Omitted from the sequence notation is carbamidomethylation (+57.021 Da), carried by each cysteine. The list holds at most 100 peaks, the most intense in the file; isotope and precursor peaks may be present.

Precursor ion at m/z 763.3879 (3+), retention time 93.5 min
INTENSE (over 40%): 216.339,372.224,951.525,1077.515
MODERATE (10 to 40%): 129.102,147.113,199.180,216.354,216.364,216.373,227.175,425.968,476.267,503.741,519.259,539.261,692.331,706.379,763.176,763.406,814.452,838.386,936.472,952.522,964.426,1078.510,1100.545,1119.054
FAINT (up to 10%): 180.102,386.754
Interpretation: IN(+0.98)AVAHACPAALM(+15.99)PGSEHLALK (low)
Annotation:
| m/z | ion |
|---|---|
| 129.102 | y1-H2O |
| 147.113 | y1 |
| 476.267 | y9²⁺ |
| 503.741 | b10²⁺ |
| 539.261 | b11²⁺ |
| 838.386 | b8 |
| 936.472 | y18-H2O²⁺ |
| 951.525 | y9 |
| 952.522 | y9+i |
| 1077.515 | b11 |
| 1078.510 | b11+i |

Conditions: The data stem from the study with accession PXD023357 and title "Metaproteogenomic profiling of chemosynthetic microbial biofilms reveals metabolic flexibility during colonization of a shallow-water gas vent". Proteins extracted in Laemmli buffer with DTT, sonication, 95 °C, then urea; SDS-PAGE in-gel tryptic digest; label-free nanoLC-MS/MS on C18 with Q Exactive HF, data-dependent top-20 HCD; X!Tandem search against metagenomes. Sample details: organism: microbial mat metagenome (Epsilon- and Gammaproteobacteria); material: filamentous microbial biofilm; setting: shallow-water marine gas vent, about 3 m depth; extract: total protein, Laemmli buffer and urea, in-gel trypsin digest; method: label-free nanoLC-MS/MS, C18, Q Exactive HF, data-dependent acquisition. The sample was digested using trypsin.